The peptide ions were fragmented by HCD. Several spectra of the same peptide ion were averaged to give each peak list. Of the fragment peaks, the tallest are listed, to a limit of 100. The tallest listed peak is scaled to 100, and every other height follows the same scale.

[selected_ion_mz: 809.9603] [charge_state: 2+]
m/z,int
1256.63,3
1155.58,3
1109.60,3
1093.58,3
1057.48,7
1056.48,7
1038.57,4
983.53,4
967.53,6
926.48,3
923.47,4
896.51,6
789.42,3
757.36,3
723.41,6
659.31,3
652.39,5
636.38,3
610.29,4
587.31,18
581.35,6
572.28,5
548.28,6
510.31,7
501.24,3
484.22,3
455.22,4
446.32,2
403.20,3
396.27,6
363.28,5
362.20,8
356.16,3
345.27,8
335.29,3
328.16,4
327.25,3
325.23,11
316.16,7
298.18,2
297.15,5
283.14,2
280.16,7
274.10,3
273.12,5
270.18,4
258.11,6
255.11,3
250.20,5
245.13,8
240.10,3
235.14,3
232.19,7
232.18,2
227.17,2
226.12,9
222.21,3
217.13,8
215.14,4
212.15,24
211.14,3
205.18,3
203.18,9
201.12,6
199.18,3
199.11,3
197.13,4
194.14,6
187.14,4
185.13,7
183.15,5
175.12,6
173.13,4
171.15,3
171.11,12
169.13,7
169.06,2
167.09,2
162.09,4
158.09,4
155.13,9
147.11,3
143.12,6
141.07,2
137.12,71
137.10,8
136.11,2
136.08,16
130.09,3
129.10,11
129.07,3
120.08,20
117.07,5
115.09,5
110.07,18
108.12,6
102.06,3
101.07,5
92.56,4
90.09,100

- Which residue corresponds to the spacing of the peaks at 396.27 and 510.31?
  A residue mass of 114.04, that of asparagine (N), matches the observed gap of 114.04.

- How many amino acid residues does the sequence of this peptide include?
  16 amino acid residues.

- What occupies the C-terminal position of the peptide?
  Lysine (K).

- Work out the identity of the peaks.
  [(155.13, "y1+ +K(+8.01)"), (212.15, "y2+ +G"), (325.23, "y3+ +L"), (396.27, "y4+ +A"), (510.31, "y5+ +N"), (581.35, "y6+ +A"), (652.39, "y7+ +A"), (896.51, "y9+ +PF"), (983.53, "y10+ +S"), (1155.58, "y12+ +GD"), (1256.63, "y13+ +T"), (250.20, "b2+ +K(+8.01)L"), (363.28, "b3+ +L"), (636.38, "b6+ +TGD"), (723.41, "b7+ +S"), (967.53, "b9+ +PF"), (1038.57, "b10+ +A"), (1109.60, "b11+ +A"), (137.12, "y1-H2O+"), (194.14, "y2-H2O+"), (232.19, "b2-H2O+"), (345.27, "b3-H2O+"), (446.32, "b4-H2O+"), (222.21, "a2+"), (335.29, "a3+"), (274.10, "TGD internal"), (316.16, "PFA internal"), (328.16, "AANA internal"), (403.20, "SPFA internal"), (501.24, "PFAAN internal"), (572.28, "PFAANA internal"), (120.08, "immonium F")]

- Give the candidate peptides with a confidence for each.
  K(+8.01)LLTGDSPFAANALGK(+8.01), probability 99%

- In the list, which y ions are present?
  y1, y2, y3, y4, y5, y6, y7, y9, y10, y12 and y13.

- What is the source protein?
  Protein/nucleic acid deglycase 1 (hchA, P31658), residues 256 to 271.

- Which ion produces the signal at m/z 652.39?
  m/z 652.39 is labelled y7+, which refers to the last 7 residues (AANALGK), charge 1+.